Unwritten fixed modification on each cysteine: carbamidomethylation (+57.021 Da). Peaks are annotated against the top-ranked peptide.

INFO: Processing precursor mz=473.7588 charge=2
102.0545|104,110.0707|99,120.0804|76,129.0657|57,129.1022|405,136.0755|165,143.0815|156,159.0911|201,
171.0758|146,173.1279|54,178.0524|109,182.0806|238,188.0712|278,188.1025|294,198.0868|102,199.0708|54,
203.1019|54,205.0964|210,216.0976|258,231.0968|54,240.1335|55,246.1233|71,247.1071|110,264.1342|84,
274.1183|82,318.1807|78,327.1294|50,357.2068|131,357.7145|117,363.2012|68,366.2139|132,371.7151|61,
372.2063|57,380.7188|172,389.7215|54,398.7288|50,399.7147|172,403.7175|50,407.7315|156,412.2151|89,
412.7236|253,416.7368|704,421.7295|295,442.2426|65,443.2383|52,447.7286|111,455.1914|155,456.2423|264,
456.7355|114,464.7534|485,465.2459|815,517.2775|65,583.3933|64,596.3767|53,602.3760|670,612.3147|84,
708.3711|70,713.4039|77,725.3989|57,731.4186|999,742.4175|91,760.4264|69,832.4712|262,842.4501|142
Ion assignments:
102.0545 immonium E
159.0911 immonium W
188.1025 a2
198.0868 b2-H2O
199.0708 b2-NH3
203.1019 int(TE-CO)
205.0964 y1
216.0976 b2
231.0968 int(TE)
318.1807 y2
327.1294 b3-H2O
357.2068 y5-H2O++
363.2012 b6-NH3++
366.2139 y5++
371.7151 b6++
407.7315 y6-H2O++
416.7368 y6++
464.7534 prec-H2O++
465.2459 prec-NH3++
602.3760 y4
612.3147 b5-NH3
713.4039 y5-H2O
725.3989 b6-NH3
731.4186 y5
742.4175 b6
832.4712 y6
Assignment: NTEKRLW [very high, 99%]
Elemental formula: C42H67N13O12
Theoretical neutral mass: 945.5032 Da
Precursor error: -0.2 ppm
Intensity explained: 57%
Cleavages seen: 5 of 6
Protein match: Semenogelin-2 (SEMG2, Q02383)
Organism: Homo sapiens
Termini: one end was not made by the enzyme
Order not fixed by the main ion series: K4-R5

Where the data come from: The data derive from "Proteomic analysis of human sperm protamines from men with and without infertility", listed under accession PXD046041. The origin of the sample is Homo sapiens. Recorded for this sample: material: sperm; extract: acid-extracted protamines, gel bands of protamine 1 and 2. The enzyme used for digestion was chymotrypsin. Source instrument: Orbitrap Fusion Lumos.